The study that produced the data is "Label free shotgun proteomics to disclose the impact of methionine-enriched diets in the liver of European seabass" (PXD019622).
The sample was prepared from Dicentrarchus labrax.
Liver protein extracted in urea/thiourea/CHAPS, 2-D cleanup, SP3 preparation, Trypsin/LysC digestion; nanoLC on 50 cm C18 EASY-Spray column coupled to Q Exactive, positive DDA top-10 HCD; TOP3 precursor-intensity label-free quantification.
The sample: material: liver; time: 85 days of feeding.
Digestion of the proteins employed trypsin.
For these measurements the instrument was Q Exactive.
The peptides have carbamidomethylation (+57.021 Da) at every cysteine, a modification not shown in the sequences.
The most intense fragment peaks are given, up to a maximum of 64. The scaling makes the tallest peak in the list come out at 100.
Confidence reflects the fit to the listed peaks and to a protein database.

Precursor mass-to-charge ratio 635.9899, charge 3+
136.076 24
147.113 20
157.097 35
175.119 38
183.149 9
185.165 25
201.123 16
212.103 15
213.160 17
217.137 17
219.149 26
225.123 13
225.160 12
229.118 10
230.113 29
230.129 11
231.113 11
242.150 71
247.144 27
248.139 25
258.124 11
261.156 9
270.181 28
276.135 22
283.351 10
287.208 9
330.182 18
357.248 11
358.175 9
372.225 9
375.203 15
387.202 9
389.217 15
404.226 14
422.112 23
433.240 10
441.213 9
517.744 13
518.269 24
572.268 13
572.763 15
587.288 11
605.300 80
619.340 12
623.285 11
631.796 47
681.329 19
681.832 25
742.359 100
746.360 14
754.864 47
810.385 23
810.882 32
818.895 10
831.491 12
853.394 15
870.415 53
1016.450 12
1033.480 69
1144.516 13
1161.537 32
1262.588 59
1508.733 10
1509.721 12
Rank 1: GVIQFVTQYQHSNTQR
Estimated confidence: high
Monoisotopic mass: 1904.9493 Da; Precursor error: -0.8 ppm; Backbone bonds with an ion: 13 of 15; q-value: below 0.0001; Protein match: Protein transport protein SEC23 (sec23b, A0A8C4IAY9); Protein positions: 478-493; Protein's organism: Dicentrarchus labrax; Observed mass: 1904.948 Da; Stretches of unproven order: G1-V2, T14-Q15
Peak identities: 136.076: Y immonium, 157.097: b2, 175.119: y1, 185.165: int. VI-CO, 201.123: int. VT, 212.103: int. TQ-H2O, 213.160: int. VI, 219.149: int. FV-CO, 230.113: int. TQ, 242.150: int. IQ, 247.144: int. FV, 248.139: int. QF-CO, 270.181: b3, 276.135: int. QF, 375.203: int. QFV, 387.202: y3-NH3, 389.217: int. IQF, 404.226: y3, 518.269: y4, 572.268: y9-H2O++, 572.763: y9-NH3++, 587.288: y5-H2O, 605.300: y5, 623.285: y10-NH3++, 631.796: y10++, 681.329: y11++, 681.832: y11++ isotope, 742.359: y6, 746.360: y12-NH3++, 754.864: y12++, 810.385: y13-NH3++, 810.882: y13-NH3++ isotope, 818.895: y13++, 853.394: y7-NH3, 870.415: y7, 1016.450: y8-NH3, 1033.480: y8, 1144.516: y9-NH3, 1161.537: y9, 1262.588: y10, 1508.733: y12